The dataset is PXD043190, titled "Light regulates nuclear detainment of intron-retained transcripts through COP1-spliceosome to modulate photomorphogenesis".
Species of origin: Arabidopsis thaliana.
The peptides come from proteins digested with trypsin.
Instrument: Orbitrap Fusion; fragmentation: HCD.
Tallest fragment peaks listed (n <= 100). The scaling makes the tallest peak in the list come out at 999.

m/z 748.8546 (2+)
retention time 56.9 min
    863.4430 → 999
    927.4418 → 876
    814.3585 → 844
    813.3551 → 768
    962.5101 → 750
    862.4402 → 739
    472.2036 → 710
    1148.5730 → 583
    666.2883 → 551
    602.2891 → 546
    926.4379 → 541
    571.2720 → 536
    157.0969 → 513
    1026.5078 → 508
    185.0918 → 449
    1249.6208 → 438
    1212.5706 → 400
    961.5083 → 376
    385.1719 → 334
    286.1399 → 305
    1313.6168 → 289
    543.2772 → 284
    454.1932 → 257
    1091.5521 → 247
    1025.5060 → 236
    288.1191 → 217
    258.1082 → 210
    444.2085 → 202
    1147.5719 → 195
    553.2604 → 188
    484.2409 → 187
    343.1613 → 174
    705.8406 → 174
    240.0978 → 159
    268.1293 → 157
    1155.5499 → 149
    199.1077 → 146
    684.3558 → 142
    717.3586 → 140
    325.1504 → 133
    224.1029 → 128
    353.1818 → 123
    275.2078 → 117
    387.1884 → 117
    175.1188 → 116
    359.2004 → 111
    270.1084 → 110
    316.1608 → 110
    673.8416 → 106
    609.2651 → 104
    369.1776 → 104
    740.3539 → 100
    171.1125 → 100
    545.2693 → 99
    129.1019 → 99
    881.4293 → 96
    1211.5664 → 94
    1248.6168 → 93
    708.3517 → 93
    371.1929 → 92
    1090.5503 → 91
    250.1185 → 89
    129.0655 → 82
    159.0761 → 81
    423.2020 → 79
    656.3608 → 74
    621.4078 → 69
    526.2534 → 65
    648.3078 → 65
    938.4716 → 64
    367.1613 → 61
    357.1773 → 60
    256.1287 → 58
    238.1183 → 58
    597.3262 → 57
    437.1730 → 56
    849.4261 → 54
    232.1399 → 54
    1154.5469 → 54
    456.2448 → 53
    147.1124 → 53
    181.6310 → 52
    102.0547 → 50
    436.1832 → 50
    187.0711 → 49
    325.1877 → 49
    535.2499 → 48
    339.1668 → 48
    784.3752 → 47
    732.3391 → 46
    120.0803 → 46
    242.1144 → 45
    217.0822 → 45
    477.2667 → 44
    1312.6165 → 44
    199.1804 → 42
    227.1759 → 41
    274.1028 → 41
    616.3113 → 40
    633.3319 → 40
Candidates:
1. SPTGEVIFGGETM(ox)R, probability 0.99
Modified residues: oxidation on M13
Calculated mass: 1495.6977 Da
Error: -2.0 ppm
Share of listed intensity explained: 51%
Bond coverage: 10 of 13
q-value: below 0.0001
From protein: Photosystem II CP43 reaction center protein (psbC, P56778)
Location: 344-357
Taxon: Arabidopsis thaliana
Precursor neutral mass: 1495.695 Da
Order taken from the database: S1-P2, G10-E11, T12-M13
Peak annotations:
813.36  y_7
862.44  y_8-CH4SO
472.20  b_5
666.29  y_6
602.29  y_6-CH4SO
926.44  y_8
571.27  b_6
157.10  a_2
185.09  b_2
961.51  y_9-CH4SO
385.17  internal-PTGE
286.14  b_3
543.28  a_6
454.19  b_5-H2O
1025.51  y_9
288.12  internal-TGE
444.21  a_5
1147.57  y_11-CH4SO
553.26  b_6-H2O
484.24  internal-PTGEV
343.16  b_4
268.13  b_3-H2O
684.36  b_7
325.15  b_4-H2O
387.19  internal-TGEV
175.12  y_1
359.20  y_3-CH4SO
270.11  internal-TGE-H2O
609.27  y_5
545.27  y_5-CH4SO
1211.57  y_11
1248.62  y_12-CH4SO
1090.55  y_10-CH4SO
423.20  y_3
656.36  a_7
256.13  internal-PTG
238.12  internal-PTG-H2O
597.33  internal-PTGEVI
1154.55  y_10
102.05  imm E
120.08  imm F
1312.62  y_12